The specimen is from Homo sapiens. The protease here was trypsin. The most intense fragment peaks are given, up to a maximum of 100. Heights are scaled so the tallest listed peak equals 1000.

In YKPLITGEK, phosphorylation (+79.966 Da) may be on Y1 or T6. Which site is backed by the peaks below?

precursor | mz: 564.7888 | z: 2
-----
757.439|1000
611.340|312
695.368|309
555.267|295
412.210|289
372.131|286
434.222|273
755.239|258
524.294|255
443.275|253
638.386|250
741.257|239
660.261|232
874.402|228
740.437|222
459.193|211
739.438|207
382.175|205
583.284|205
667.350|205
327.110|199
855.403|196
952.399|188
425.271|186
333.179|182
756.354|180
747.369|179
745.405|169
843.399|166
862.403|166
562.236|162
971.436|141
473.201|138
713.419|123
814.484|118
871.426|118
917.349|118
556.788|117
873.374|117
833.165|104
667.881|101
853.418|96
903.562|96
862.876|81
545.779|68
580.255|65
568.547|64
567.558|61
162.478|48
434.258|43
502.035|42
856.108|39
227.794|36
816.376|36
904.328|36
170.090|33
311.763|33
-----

Judged by b2 at 372.131, y4 at 434.222 and y7 at 757.439, the fit is to Y1 and not to T6. Modification site Y1, peptide Y[+79.9663]KPLITGEK.

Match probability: 99%
Fragment matches:
333.179: y3
372.131: b2
425.271: internal PLIT
434.222: y4
443.275: y8(2+)
611.340: internal PLITGE
739.438: y7-18
757.439: y7
853.418: b7